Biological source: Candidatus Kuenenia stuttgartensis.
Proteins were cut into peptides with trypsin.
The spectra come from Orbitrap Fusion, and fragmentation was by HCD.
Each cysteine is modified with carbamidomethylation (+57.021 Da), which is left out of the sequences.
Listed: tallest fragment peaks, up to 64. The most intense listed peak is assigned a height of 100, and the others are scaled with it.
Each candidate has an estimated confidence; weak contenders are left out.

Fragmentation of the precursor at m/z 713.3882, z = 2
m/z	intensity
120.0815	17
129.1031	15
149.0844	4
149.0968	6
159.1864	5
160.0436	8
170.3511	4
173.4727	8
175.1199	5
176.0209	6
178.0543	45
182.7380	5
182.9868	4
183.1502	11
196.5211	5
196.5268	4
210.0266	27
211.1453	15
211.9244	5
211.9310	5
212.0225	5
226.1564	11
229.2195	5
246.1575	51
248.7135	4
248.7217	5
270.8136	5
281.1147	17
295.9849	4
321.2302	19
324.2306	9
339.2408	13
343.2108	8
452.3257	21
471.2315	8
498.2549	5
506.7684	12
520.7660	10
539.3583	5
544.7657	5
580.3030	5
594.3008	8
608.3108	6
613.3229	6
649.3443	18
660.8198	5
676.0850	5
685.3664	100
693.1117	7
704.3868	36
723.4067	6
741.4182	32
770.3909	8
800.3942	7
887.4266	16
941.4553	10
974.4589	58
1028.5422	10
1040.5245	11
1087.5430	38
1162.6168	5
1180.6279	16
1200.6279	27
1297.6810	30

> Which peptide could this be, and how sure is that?
1. KPLLSSDPLNDAR	99%

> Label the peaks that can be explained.
- 175.12: y1
- 183.15: int. PL-CO
- 211.15: int. PL
- 226.16: b2
- 246.16: y2
- 321.23: b3-H2O
- 324.23: int. PLL
- 339.24: b3
- 452.33: b4
- 539.36: b5
- 613.32: int. PLLSSD
- 649.34: y12^2
- 685.37: y6
- 704.39: precursor-H2O^2
- 723.41: b7-H2O
- 741.42: b7
- 800.39: y7
- 887.43: y8
- 974.46: y9
- 1087.54: y10
- 1162.62: b11-H2O
- 1180.63: b11
- 1200.63: y11
- 1297.68: y12

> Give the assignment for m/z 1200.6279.
You are looking at y11 at m/z 1200.6279, which corresponds to the last 11 residues (LLSSDPLNDAR), charge 1+.

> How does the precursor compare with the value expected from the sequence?
Theoretical m/z = 713.3884, thus error = -0.3 ppm.

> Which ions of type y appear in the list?
y1, y2, y6, y7, y8, y9, y10, y11 and y12.

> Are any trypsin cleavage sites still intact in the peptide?
Missed sites: 0.